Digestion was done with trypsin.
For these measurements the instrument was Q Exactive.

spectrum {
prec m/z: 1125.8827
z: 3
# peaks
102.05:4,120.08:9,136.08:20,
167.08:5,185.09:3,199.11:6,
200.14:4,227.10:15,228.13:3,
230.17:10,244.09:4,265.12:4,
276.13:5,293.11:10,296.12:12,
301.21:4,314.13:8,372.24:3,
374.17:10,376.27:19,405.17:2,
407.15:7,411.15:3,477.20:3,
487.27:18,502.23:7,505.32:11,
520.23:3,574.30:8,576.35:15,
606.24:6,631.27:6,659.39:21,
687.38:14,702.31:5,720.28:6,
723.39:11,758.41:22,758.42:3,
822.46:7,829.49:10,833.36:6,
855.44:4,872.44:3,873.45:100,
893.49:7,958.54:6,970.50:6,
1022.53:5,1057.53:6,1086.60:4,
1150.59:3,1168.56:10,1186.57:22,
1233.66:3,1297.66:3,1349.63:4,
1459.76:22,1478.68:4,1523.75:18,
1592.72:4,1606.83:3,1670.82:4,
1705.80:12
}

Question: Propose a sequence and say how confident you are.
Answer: (+229.16)-AADSLADPSEYENLFPEFQEAVM(+15.99)AEK(+229.16)
Estimated probability: 99%

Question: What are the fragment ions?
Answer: {"102.05": "E immonium", "120.08": "F immonium", "136.08": "Y immonium", "167.08": "internal PS-H2O", "185.09": "internal PS", "199.11": "internal PE-CO", "200.14": "internal NL-CO", "227.10": "internal PE", "228.13": "internal NL", "230.17": "intact tag", "244.09": "internal EN", "265.12": "internal EY-CO", "276.13": "internal FQ", "293.11": "internal EY", "296.12": "internal PSE-H2O", "301.21": "b1", "314.13": "internal PSE", "372.24": "b2", "374.17": "internal FPE", "376.27": "y1", "405.17": "internal EFQ", "407.15": "internal YEN", "477.20": "internal PSEY", "487.27": "b3", "502.23": "internal PEFQ", "505.32": "y2", "574.30": "b4", "576.35": "y3", "606.24": "internal PSEYE", "631.27": "internal PEFQE", "659.39": "a5", "687.38": "b5", "702.31": "internal PEFQEA", "720.28": "internal PSEYEN", "723.39": "y4", "758.42": "b6", "822.46": "y5", "829.49": "y6-CH4SO", "855.44": "b7-H2O", "873.45": "b7", "893.49": "y6", "958.54": "y7-CH4SO", "970.50": "b8", "1022.53": "y7", "1057.53": "b9", "1086.60": "y8-CH4SO", "1150.59": "y8", "1168.56": "b10-H2O", "1186.57": "b10", "1233.66": "y9-CH4SO", "1297.66": "y9", "1349.63": "b11", "1459.76": "y11-CH4SO", "1478.68": "b12", "1523.75": "y11", "1592.72": "b13", "1606.83": "y12-CH4SO", "1670.82": "y12", "1705.80": "b14"}